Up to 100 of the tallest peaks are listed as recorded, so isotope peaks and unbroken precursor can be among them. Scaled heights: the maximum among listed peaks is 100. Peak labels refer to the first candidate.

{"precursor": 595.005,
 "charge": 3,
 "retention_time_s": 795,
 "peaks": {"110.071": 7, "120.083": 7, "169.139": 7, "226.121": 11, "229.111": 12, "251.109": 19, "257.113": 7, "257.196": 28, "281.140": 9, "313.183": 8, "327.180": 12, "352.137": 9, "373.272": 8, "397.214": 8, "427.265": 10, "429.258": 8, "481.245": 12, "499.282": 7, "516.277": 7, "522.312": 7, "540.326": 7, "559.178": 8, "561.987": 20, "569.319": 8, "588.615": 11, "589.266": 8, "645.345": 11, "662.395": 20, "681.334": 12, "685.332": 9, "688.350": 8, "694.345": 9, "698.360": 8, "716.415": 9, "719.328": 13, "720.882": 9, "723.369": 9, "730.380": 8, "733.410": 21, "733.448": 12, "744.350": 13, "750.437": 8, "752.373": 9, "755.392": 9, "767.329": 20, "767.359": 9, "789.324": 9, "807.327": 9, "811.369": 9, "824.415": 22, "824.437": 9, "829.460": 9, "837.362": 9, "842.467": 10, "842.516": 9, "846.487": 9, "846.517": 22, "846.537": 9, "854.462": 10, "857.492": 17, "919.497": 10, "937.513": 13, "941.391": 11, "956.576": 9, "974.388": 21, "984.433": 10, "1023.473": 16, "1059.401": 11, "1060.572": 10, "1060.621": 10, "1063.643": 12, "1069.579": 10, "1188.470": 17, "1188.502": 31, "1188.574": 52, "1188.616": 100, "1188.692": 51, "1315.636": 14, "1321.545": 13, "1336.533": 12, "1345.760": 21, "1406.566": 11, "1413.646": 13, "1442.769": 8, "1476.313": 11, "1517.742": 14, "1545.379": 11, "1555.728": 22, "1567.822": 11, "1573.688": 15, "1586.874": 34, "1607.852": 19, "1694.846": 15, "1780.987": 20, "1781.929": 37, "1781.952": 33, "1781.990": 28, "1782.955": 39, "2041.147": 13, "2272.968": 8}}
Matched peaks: y6 662.395; y7 +A 733.410; y8 +L 846.517; y10 +TI 1060.621; y13 +PST 1345.760; y15²⁺ +GP 750.437; y16 +S 1586.874; y17²⁺ +P 842.467; b8 723.369; b9 +T 824.415; b10 +I 937.513; y6-NH3 645.345; y10-NH3²⁺ 522.312; b10-H2O 919.497
Match: VPSGPPSTTILASSNKVK
P(correct): 99%
Modified residues: none; Molecular formula: C78H135N21O26; Cleavages seen: 9 of 17; Precursor neutral mass: 1781.993 Da

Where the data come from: The material is from Homo sapiens. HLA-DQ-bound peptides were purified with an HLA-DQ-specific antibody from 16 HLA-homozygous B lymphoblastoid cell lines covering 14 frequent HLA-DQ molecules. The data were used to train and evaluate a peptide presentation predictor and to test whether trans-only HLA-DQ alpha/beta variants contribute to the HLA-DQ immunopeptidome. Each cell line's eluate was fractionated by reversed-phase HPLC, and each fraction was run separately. Conditions of this sample: run type: fraction series; strain: IHW09052; material: HLA-homozygous B lymphoblastoid cells; medium: RPMI with 15% fetal bovine serum and sodium pyruvate; extract: HLA-DQ-bound peptides (SPVL3 antibody affinity eluate); fraction: RP-HPLC fraction 19. Proteolytic digestion was not part of the sample preparation. The peptides were measured on TripleTOF 5600.